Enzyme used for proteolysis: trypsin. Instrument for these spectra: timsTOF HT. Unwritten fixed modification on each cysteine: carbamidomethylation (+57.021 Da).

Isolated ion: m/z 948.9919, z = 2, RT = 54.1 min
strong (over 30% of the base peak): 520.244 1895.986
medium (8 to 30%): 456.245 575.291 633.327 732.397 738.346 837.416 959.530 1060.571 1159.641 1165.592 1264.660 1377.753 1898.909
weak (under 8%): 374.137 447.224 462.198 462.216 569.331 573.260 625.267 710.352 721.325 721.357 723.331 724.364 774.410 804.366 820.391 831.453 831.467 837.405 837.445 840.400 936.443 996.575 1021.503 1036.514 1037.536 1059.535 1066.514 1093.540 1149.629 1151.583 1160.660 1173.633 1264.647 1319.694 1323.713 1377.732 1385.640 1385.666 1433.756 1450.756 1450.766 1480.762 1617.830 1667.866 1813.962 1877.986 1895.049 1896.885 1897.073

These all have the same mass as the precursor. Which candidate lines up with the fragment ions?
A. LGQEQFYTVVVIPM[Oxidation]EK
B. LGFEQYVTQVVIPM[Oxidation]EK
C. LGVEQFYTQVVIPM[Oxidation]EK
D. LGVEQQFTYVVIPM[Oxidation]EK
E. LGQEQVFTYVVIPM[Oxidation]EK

The answer is B, LGFEQYVTQVVIPM[Oxidation]EK. The b and y ions that match come to 8 for A, 15 for B, 11 for C, 8 for D and 8 for E.

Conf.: secure
Peak assignments: 520.244 [y4+] | 633.327 [y5+] | 732.397 [y6+] | 831.467 [y7+] | 959.530 [y8+] | 1060.571 [y9+] | 1159.641 [y10+] | 1450.756 [y12+] | 447.224 [b4+] | 738.346 [b6+] | 837.416 [b7+] | 1066.514 [b9+] | 1165.592 [b10+] | 1264.660 [b11+] | 1377.732 [b12+] | 456.245 [y4-CH4SO+] | 569.331 [y5-CH4SO+] | 996.575 [y9-CH4SO+] | 721.325 [b6-NH3+] | 820.391 [b7-NH3+] | 710.352 [a6+] | 374.137 [PM[Oxidation]E internal] | 462.198 [GFEQ internal]